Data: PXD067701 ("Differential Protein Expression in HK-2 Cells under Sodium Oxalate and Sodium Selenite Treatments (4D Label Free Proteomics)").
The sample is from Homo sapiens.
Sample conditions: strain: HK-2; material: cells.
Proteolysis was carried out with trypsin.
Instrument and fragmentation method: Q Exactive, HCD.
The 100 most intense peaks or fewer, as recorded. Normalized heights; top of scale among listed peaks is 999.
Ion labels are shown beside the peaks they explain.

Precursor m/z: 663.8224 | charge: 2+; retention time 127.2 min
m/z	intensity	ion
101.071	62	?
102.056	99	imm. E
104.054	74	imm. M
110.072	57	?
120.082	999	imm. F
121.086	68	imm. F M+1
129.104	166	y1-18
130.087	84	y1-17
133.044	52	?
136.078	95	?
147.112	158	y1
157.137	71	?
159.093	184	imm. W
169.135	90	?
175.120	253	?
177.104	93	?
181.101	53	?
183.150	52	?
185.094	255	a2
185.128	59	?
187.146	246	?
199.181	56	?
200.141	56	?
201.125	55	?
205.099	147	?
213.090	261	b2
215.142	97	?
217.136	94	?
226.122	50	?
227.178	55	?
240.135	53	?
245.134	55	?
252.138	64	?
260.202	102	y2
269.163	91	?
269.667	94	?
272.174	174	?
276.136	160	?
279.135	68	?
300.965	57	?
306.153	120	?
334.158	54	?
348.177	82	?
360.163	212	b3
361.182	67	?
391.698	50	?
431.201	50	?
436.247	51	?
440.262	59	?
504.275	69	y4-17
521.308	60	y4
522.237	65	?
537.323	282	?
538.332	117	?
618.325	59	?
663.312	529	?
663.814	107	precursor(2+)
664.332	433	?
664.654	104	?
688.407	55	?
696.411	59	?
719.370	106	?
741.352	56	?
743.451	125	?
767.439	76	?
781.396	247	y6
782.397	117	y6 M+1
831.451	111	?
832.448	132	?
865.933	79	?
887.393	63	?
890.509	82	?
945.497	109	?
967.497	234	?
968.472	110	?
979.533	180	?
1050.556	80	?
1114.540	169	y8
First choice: DPFWMENFIK
P(correct): 0.98
Elemental formula: C64H87N13O16S | Precursor error: +14.2 ppm | Bond coverage: 6 of 9 | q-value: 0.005 | From protein: Dyslexia-associated protein KIAA0319-like protein (KIAA0319L, Q8IZA0) | Position in protein: 907-916 | Taxon: Homo sapiens | Peptide ends: one end was not made by the enzyme